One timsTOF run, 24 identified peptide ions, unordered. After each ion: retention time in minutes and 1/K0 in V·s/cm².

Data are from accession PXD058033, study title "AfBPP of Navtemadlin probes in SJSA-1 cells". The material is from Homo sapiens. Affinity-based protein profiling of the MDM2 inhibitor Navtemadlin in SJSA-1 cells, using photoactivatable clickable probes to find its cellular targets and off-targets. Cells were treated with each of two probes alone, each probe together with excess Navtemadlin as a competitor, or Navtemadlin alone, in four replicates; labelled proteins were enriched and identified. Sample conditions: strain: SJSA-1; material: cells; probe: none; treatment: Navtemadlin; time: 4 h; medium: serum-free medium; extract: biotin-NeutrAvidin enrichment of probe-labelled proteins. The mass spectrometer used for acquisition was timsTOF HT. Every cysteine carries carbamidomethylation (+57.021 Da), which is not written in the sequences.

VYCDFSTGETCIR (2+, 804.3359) RT 8.8 min; 1/K0 = 1.067
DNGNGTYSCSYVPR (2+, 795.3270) RT 6.7 min; 1/K0 = 1.057
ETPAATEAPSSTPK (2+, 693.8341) RT 3.8 min; 1/K0 = 0.997
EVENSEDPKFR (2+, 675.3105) RT 3.9 min; 1/K0 = 0.987
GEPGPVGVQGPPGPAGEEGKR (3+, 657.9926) RT 6.1 min; 1/K0 = 0.887
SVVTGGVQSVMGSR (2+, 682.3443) RT 9.3 min; 1/K0 = 0.986
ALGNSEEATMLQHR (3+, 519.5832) RT 6.8 min; 1/K0 = 0.857
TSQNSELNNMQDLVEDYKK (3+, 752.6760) RT 12.5 min; 1/K0 = 1.008
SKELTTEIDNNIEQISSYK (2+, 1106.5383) RT 20.6 min; 1/K0 = 1.251
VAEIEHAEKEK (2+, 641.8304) RT 2.5 min; 1/K0 = 0.978
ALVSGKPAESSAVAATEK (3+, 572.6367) RT 5.5 min; 1/K0 = 0.933
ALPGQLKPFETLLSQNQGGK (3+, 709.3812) RT 15.5 min; 1/K0 = 0.914
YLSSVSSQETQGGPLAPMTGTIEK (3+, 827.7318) RT 13.3 min; 1/K0 = 0.979
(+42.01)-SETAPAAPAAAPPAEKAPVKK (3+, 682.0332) RT 5.4 min; 1/K0 = 0.946
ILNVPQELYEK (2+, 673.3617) RT 11.7 min; 1/K0 = 1.005
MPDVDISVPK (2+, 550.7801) RT 11.2 min; 1/K0 = 0.898
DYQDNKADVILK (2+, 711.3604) RT 7.0 min; 1/K0 = 1.063
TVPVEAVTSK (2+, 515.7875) RT 5.6 min; 1/K0 = 0.879
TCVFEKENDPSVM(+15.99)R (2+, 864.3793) RT 5.5 min; 1/K0 = 1.123
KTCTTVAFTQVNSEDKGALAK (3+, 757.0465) RT 7.2 min; 1/K0 = 1.054
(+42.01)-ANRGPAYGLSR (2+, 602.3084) RT 6.0 min; 1/K0 = 0.941
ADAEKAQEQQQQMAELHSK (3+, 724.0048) RT 4.1 min; 1/K0 = 0.972
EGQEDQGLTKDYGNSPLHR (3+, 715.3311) RT 6.2 min; 1/K0 = 0.976
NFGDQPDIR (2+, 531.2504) RT 6.5 min; 1/K0 = 0.897